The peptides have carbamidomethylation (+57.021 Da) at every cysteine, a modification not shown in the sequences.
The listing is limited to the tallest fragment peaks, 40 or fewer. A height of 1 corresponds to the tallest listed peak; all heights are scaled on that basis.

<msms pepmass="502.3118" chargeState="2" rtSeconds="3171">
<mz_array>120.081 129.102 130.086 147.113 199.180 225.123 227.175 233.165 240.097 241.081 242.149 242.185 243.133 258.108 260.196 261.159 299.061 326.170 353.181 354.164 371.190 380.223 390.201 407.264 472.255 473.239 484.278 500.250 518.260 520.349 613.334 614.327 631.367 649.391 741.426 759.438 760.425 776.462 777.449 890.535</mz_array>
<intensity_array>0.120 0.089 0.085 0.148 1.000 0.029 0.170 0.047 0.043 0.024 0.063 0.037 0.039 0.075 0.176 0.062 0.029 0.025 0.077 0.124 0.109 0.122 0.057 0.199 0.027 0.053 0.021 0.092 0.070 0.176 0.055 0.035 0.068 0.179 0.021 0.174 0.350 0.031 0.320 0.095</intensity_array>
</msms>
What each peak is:
120.08 immonium F
129.10 y1-H2O
130.09 y1-NH3
147.11 y1
199.18 a2
227.18 b2
233.17 internal LF-CO
242.15 internal LQ
242.19 y2-H2O
243.13 internal Q[+0.9840]L
258.11 internal QQ[+0.9840]
260.20 y2
261.16 internal LF
371.19 internal LQQ[+0.9840]
390.20 internal Q[+0.9840]LF
407.26 y3
484.28 b4
518.26 internal QQ[+0.9840]LF
520.35 y4
649.39 y5
760.43 y6-NH3
777.45 y6
890.54 y7
ID: LLQQ[+0.9840]LFLK
Certainty: almost certain
Modified residues: deamidation on Q4
Molecular formula: C49H82N10O12
Monoisotopic mass: 1002.6114 Da
Precursor mass error: -2.3 ppm
Matched intensity: 78%
Bond coverage: 7 of 7
Neutral mass: 1002.609 Da
Stretches of unproven order: none

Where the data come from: The biological material was derived from Homo sapiens. The protease used was trypsin. The fragments were produced by HCD.